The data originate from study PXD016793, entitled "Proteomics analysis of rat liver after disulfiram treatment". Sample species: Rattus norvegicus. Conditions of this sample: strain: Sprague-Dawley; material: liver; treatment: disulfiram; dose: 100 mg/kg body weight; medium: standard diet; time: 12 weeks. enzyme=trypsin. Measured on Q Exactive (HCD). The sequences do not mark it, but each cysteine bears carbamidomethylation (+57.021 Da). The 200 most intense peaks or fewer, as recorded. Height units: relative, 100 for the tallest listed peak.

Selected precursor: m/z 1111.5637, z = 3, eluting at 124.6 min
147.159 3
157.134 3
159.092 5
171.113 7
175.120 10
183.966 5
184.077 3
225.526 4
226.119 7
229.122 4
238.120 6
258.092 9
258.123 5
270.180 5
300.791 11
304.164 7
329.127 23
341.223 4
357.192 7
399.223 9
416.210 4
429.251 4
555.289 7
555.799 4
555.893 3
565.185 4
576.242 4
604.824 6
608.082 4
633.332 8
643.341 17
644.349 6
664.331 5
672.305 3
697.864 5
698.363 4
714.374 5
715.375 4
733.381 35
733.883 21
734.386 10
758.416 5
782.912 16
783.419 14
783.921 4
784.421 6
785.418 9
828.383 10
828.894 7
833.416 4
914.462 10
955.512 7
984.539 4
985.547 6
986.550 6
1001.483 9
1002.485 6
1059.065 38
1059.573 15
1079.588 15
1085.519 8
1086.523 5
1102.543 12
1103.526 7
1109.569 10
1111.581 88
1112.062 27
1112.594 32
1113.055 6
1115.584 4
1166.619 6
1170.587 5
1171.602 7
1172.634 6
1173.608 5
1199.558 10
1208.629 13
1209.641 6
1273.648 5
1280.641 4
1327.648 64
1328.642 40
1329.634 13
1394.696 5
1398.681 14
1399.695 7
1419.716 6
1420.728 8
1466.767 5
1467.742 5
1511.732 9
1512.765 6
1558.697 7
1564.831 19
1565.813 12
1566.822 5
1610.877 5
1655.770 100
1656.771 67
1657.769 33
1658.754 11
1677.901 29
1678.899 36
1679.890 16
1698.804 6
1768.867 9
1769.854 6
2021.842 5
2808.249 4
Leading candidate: VAVEPHPELHVWAVLPCAPQTSEAAPLEER (firm, 99%)
Elemental formula: C149H230N40O45S
Theoretical neutral mass: 3331.6659 Da
Share of listed intensity explained: 63%
Protein match: Iron-sulfur cluster assembly factor IBA57, mitochondrial (Iba57, D4ADG2)
Residues the ladder does not order: V1-A2, P5-H6, P7-H10, P19-Q20, P26-E28
Peak labels: y1 175.120, y2 304.164, y5 643.341, y6 714.374, y7 785.418, y8 914.462, y9 1001.483, y10 1102.543, y12 1327.648, y12^2+ 664.331, y13 1398.681, y14 1558.697, y15 1655.770, y15^2+ 828.383, y16 1768.867, y26^2+ 1467.742, b2 171.113, b3 270.180, b4 399.223, b6 633.332, b10 1109.569, b10^2+ 555.289, b11 1208.629, b11^2+ 604.824, b12 1394.696, b12^2+ 697.864, b13^2+ 733.381, b14 1564.831, b14^2+ 782.912, b15 1677.901, b21^2+ 1166.619, y10-NH3 1085.519, internal PQ 226.119, internal PC 258.092, internal WA 258.123, internal PCA 329.127, internal VWA 357.192, imm W 159.092, y5 isotope 644.349, b12^2+ isotope 698.363, y6 isotope 715.375, b13^2+ isotope 733.883, b13^2+ 2nd isotope 734.386, b14^2+ isotope 783.419, b14^2+ 2nd isotope 783.921, b14^2+ 3rd isotope 784.421, y9 isotope 1002.485, y10-NH3 isotope 1086.523, b11 isotope 1209.641, y12 isotope 1328.642, y13 isotope 1399.695, y15 isotope 1656.771, y15 2nd isotope 1657.769, b15 isotope 1678.899, b15 2nd isotope 1679.890